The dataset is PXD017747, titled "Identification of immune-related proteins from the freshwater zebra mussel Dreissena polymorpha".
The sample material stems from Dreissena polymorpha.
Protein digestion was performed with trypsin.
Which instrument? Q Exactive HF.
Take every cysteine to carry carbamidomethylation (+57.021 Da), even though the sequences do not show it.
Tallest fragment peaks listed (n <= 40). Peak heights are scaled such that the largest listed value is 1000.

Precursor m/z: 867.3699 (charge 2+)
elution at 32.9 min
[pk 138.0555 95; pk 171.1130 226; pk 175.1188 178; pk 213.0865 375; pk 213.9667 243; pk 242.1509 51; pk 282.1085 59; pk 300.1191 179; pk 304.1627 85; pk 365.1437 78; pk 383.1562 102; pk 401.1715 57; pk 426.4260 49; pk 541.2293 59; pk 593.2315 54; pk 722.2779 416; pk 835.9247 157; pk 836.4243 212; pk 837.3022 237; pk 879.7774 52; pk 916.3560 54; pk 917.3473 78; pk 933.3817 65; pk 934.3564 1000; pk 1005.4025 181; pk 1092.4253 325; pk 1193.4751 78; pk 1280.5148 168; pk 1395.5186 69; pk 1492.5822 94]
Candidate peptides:
  IGAPDSTSAPN[+0.9840]ECEER (99%)
Elemental formula: C68H108N20O31S
Theoretical neutral mass: 1732.7210 Da
Precursor mass error: +2.4 ppm
Share of listed intensity explained: 75%
Bonds covered: 13 of 15
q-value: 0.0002
Neutral mass: 1732.725 Da
Order not shown by the fragments: I1-G2, C13-E14
Peak annotations:
171.1130,b2
175.1188,y1
213.0865,PD internal
242.1509,b3
282.1085,PDS-H2O internal
300.1191,PDS internal
304.1627,y2
593.2315,y4
722.2779,y5
837.3022,y6
916.3560,y7-H2O
934.3564,y7
1005.4025,y8
1092.4253,y9
1193.4751,y10
1280.5148,y11
1395.5186,y12
1492.5822,y13